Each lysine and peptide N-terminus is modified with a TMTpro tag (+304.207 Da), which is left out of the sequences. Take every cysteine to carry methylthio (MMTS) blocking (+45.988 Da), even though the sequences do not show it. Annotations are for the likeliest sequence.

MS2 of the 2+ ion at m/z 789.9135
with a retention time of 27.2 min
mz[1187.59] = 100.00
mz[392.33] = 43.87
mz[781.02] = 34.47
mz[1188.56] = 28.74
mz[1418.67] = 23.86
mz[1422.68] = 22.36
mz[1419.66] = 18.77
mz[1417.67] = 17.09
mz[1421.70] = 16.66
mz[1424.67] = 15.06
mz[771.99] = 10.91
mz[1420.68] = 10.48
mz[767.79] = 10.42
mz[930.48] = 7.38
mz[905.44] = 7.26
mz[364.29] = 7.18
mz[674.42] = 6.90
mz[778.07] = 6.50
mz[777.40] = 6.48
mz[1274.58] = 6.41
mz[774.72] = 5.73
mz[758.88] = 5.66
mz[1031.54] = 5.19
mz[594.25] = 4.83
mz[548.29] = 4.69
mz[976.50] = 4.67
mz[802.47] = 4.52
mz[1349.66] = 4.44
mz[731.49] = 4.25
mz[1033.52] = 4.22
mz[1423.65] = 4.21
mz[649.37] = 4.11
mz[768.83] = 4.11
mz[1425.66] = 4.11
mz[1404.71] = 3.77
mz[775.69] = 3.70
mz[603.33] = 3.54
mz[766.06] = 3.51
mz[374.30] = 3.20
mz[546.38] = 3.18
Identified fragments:
- 548.29: y6+
- 649.37: y7+
- 777.40: y9+
- 905.44: y11+
- 976.50: y12+
- 1033.52: y13+
- 1187.59: y15+
- 594.25: y15++
- 392.33: b1+
- 546.38: b3+
- 603.33: b4+
- 674.42: b5+
- 731.49: b6+
- 802.47: b7+
- 930.48: b9+
- 1031.54: b10+
- 1404.71: b15+
- 364.29: a1+
- 781.02: prec-H2O++
- 1188.56: y15+ iso1
First choice: SPGGAGAGATGGSTAR - 0.99
Modifications: only the fixed ones
Calculated mass: 1577.8082 Da
Explained intensity: 59%
Cleavages seen: 9 of 15
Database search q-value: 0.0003
Protein: Tripartite motif-containing protein 67 (TRIM67, Q6ZTA4)
Protein positions: 283-298
Order not shown by the fragments: P2-G3, G8-A9, G11-A15

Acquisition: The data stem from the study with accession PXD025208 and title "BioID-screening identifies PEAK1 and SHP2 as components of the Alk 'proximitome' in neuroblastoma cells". Derived from Homo sapiens. Conditions of this sample: strain: neuroblastoma cell line expressing inducible ALK-BirA*; material: cells; extract: streptavidin pull-down of biotinylated proteins. Digestion of the proteins employed trypsin. The fragmentation method was CID, and the measurements were made on Orbitrap Fusion Lumos. MS2 resolution: low (0.5 m/z tolerance).